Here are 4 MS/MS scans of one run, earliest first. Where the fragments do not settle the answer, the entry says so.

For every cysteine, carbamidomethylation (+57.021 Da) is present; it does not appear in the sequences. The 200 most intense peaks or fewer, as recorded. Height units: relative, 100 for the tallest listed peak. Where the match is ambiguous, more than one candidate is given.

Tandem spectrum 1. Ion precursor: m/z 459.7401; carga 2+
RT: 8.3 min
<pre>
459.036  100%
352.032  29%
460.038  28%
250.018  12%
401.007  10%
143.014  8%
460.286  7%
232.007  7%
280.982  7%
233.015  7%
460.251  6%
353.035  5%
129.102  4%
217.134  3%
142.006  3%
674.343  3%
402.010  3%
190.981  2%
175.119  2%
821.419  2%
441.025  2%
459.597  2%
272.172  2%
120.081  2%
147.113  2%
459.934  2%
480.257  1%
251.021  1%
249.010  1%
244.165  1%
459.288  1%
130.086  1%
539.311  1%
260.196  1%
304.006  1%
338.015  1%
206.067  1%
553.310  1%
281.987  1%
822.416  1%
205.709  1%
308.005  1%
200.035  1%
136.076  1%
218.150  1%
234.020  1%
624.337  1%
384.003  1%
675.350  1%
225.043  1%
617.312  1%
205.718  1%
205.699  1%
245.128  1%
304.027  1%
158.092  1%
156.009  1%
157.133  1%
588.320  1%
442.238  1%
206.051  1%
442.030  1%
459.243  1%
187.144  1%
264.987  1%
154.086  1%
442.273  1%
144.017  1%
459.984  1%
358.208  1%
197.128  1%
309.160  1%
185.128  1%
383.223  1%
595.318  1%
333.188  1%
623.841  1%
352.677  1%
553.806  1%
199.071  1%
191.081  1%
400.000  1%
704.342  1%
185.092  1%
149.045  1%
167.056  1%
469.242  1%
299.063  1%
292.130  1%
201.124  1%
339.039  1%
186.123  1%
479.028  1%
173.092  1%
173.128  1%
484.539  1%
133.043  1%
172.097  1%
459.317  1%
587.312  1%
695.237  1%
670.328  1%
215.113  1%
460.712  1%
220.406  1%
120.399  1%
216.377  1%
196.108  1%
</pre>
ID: PFSTQNPK
Posterior probability: 0.85
Modified residues: none | Formula: C41H63N11O13 | Mass error: +5.4 ppm | Precursor neutral mass: 917.466 Da
Peak identities: 120.081 (imm(F)) | 129.102 (y1-H2O+) | 130.086 (y1-NH3+) | 147.113 (y1+) | 217.134 (a2+) | 244.165 (y2+) | 245.128 (b2+) | 358.208 (y3+) | 469.242 (y4-NH3+) | 587.312 (y5+) | 674.343 (y6+) | 675.350 (y6+ isotope) | 821.419 (y7+) | 822.416 (y7+ isotope)

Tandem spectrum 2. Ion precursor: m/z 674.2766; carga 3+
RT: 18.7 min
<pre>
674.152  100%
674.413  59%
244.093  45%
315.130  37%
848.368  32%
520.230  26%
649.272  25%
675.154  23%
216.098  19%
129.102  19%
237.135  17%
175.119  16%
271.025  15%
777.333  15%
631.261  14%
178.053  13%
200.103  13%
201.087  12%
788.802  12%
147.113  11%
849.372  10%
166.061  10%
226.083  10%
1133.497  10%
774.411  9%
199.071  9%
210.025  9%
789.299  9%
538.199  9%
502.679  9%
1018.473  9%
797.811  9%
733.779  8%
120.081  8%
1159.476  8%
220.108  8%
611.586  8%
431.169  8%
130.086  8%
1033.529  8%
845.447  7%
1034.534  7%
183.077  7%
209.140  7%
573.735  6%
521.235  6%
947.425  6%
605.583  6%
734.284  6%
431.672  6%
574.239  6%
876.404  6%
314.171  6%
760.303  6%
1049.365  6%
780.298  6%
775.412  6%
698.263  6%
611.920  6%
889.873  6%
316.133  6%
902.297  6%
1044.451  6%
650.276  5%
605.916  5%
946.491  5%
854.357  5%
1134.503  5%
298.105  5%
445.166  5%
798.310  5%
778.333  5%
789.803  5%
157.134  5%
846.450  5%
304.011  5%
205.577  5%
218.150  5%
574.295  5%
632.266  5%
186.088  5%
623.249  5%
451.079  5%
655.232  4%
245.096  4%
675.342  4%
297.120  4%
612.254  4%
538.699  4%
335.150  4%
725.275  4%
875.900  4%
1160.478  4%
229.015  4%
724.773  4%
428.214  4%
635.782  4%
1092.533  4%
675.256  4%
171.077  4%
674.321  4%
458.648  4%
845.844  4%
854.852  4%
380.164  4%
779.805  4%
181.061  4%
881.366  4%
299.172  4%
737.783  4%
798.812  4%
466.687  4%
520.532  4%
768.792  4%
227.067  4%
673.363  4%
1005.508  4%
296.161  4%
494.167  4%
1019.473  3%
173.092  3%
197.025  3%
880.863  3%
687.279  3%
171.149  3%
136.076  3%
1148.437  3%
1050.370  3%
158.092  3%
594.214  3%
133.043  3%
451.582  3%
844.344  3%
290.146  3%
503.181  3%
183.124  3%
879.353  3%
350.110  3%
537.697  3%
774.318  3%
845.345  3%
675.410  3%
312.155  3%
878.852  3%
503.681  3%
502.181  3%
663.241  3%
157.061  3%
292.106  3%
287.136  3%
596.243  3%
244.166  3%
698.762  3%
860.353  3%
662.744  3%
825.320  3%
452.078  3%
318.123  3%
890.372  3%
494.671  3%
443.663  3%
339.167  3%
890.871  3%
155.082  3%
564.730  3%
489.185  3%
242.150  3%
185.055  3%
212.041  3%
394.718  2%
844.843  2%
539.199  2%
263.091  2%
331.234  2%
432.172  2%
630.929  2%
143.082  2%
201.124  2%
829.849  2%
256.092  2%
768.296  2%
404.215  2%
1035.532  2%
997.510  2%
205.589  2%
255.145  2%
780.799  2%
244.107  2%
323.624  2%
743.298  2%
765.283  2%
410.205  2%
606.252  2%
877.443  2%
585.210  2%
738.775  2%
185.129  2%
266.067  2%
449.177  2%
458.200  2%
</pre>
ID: unassigned
Precursor neutral mass: 2019.808 Da

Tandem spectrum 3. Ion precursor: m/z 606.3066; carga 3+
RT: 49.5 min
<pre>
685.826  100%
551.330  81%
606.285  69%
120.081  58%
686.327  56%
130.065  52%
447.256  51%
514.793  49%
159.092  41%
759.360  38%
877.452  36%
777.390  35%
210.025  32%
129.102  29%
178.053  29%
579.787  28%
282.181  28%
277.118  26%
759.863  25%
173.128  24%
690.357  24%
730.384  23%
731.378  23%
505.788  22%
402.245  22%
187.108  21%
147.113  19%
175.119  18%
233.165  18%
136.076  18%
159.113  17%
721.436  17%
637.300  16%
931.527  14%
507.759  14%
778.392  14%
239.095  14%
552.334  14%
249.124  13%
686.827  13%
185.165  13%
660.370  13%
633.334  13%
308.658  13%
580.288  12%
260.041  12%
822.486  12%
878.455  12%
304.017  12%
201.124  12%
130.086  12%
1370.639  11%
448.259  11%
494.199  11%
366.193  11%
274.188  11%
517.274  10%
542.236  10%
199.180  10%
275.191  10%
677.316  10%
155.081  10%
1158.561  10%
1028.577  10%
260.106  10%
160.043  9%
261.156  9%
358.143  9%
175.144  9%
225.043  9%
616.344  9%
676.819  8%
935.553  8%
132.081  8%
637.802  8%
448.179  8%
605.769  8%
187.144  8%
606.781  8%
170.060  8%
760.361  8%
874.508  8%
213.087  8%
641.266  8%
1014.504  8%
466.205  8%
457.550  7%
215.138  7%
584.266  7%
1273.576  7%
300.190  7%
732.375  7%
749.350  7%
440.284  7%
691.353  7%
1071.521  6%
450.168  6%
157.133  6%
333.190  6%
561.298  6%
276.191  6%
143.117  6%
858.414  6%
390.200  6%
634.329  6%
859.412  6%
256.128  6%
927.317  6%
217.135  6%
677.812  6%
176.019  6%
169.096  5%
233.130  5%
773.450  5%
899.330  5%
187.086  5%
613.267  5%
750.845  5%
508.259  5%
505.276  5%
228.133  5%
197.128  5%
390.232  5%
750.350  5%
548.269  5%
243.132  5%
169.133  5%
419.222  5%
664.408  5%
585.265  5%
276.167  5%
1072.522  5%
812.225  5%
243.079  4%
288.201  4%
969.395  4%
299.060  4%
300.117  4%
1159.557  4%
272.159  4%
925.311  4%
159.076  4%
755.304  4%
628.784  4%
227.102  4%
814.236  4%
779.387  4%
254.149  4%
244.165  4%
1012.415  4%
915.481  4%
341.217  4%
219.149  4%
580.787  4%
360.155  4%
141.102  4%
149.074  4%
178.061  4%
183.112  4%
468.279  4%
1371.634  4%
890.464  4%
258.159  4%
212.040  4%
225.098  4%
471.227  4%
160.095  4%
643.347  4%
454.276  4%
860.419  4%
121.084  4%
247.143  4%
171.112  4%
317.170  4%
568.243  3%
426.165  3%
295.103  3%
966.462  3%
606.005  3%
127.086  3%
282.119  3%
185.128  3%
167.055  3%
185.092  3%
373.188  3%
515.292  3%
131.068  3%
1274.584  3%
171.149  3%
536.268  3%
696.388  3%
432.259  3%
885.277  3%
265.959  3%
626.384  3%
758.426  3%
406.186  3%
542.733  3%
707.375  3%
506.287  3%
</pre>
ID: VSIFPDSGHFNVDNIR
Posterior probability: 0.99
Modified residues: none | Formula: C81H121N23O25 | Mass error: +4.2 ppm | Precursor neutral mass: 1815.898 Da
Peak identities: 120.081 (imm(F)) | 121.084 (imm(F) isotope) | 159.113 (a2+) | 169.096 (b2-H2O+) | 175.119 (y1+) | 187.108 (b2+) | 282.119 (int. SGH) | 282.181 (b3-H2O+) | 288.201 (y2+) | 300.117 (int. PDS) | 300.190 (b3+) | 360.155 (int. FPD) | 402.245 (y3+) | 447.256 (b4+) | 448.259 (b4+ isotope) | 494.199 (int. PDSGH) | 507.759 (y8++) | 508.259 (y8++ isotope) | 517.274 (y4+) | 536.268 (y9++) | 579.787 (y10++) | 580.288 (y10++ isotope) | 580.787 (y10++ 2nd isotope) | 616.344 (y5+) | 628.784 (y11-NH3++) | 637.300 (y11++) | 637.802 (y11++ isotope) | 641.266 (int. PDSGHF) | 676.819 (y12-H2O++) | 677.316 (y12-NH3++) | 677.812 (y12-NH3++ isotope) | 685.826 (y12++) | 686.327 (y12++ isotope) | 686.827 (y12++ 2nd isotope) | 730.384 (y6+) | 750.845 (y13-NH3++) | 759.360 (y13++) | 759.863 (y13++ isotope) | 760.361 (y13++ 2nd isotope) | 877.452 (y7+) | 878.455 (y7+ isotope) | 1014.504 (y8+) | 1158.561 (y10+) | 1159.557 (y10+ isotope) | 1370.639 (y12+) | 1371.634 (y12+ isotope)

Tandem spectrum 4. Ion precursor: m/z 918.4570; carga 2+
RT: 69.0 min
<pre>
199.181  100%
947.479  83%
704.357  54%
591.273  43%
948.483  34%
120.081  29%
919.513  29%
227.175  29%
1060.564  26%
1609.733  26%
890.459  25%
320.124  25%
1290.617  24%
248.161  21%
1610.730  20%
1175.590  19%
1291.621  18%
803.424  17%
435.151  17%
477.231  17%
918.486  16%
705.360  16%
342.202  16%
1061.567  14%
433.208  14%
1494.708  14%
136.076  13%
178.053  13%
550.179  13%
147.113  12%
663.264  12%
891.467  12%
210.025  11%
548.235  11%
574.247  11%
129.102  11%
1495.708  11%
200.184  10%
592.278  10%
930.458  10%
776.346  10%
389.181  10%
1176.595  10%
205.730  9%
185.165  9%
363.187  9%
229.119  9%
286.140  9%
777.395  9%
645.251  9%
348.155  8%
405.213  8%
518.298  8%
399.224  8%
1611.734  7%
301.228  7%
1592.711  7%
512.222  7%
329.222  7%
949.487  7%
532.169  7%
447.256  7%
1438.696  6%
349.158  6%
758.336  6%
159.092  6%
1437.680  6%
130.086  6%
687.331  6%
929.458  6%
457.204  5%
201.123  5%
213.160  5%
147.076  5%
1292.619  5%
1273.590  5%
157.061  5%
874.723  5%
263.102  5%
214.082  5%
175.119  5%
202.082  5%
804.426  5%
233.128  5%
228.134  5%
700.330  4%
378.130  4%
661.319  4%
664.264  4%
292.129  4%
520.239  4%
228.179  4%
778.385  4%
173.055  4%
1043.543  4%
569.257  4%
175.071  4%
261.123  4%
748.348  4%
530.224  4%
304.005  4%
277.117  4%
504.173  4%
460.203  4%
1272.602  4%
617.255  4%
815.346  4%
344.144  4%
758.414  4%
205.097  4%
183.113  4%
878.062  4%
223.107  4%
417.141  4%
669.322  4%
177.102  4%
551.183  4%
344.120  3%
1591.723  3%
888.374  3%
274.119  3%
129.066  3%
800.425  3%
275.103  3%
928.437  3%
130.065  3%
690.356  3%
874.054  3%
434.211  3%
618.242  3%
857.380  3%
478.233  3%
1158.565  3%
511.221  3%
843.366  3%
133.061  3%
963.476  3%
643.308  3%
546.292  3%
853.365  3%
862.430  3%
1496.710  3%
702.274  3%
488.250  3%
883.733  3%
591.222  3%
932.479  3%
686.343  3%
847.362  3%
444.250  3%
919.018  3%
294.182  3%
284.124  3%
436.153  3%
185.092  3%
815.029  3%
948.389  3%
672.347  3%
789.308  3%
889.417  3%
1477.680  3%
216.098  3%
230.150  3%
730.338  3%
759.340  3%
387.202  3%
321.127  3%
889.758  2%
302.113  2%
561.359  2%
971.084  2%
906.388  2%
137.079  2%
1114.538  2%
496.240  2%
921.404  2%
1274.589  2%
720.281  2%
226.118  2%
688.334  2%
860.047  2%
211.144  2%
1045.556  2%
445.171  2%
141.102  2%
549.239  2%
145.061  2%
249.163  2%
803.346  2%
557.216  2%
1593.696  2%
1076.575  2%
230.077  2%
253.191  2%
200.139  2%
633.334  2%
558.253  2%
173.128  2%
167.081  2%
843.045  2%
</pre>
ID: IIDGFDDLGSVLNNDTK
Posterior probability: 0.99
Modified residues: none | Formula: C79H126N20O30 | Mass error: +2.5 ppm | Precursor neutral mass: 1834.899 Da
Peak identities: 120.081 (imm(F)) | 129.102 (y1-H2O+) | 130.086 (y1-NH3+) | 145.061 (int. GS) | 147.113 (y1+) | 173.055 (int. DG) | 177.102 (int. GF-CO) | 185.165 (int. VL-CO) | 199.181 (a2+) | 200.139 (int. LN-CO) | 200.184 (a2+ isotope) | 201.123 (int. ID-CO) | 202.082 (int. ND-CO) | 205.097 (int. GF) | 213.160 (int. VL) | 227.175 (b2+) | 228.134 (int. LN) | 228.179 (b2+ isotope) | 229.119 (int. ID) | 230.077 (int. ND) | 230.150 (y2-H2O+) | 248.161 (y2+) | 249.163 (y2+ isotope) | 263.102 (int. FD) | 286.140 (int. IDG) | 320.124 (int. DGF) | 321.127 (int. DGF isotope) | 342.202 (b3+) | 344.120 (int. NND) | 344.144 (int. DDL) | 363.187 (y3+) | 378.130 (int. FDD) | 399.224 (b4+) | 433.208 (int. IDGF) | 434.211 (int. IDGF isotope) | 435.151 (int. DGFD) | 436.153 (int. DGFD isotope) | 445.171 (int. NNDT) | 457.204 (int. LNND) | 460.203 (y4-NH3+) | 477.231 (y4+) | 478.233 (y4+ isotope) | 518.298 (a5+) | 546.292 (b5+) | 574.247 (y5-NH3+) | 591.273 (y5+) | 592.278 (y5+ isotope) | 643.308 (b6-H2O+) | 661.319 (b6+) | 686.343 (y6-H2O+) | 687.331 (y6-NH3+) | 688.334 (y6-NH3+ isotope) | 704.357 (y6+) | 705.360 (y6+ isotope) | 748.348 (a7+) | 758.336 (b7-H2O+) | 759.340 (b7-H2O+ isotope) | 776.346 (b7+) | 803.424 (y7+) | 804.426 (y7+ isotope) | 890.459 (y8+) | 891.467 (y8+ isotope) | 928.437 (b9-H2O+) | 930.458 (y9-NH3+) | 947.479 (y9+) | 948.483 (y9+ isotope) | 949.487 (y9+ 2nd isotope) | 1043.543 (y10-NH3+) | 1060.564 (y10+) | 1061.567 (y10+ isotope) | 1114.538 (b11-H2O+) | 1158.565 (y11-NH3+) | 1175.590 (y11+) | 1176.595 (y11+ isotope) | 1272.602 (y12-H2O+) | 1273.590 (y12-NH3+) | 1274.589 (y12-NH3+ isotope) | 1290.617 (y12+) | 1291.621 (y12+ isotope) | 1292.619 (y12+ 2nd isotope) | 1437.680 (y13+) | 1438.696 (y13+ isotope) | 1477.680 (y14-NH3+) | 1494.708 (y14+) | 1495.708 (y14+ isotope) | 1496.710 (y14+ 2nd isotope) | 1591.723 (y15-H2O+) | 1592.711 (y15-NH3+) | 1609.733 (y15+) | 1610.730 (y15+ isotope) | 1611.734 (y15+ 2nd isotope)

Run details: The biological source of the sample is Homo sapiens. Recorded for this sample: material: oocyte (single cell); time: germinal vesicle stage; treatment: none (immature). The peptides come from proteins digested with trypsin. Tandem mass spectra were obtained on Q Exactive HF by means of HCD fragmentation.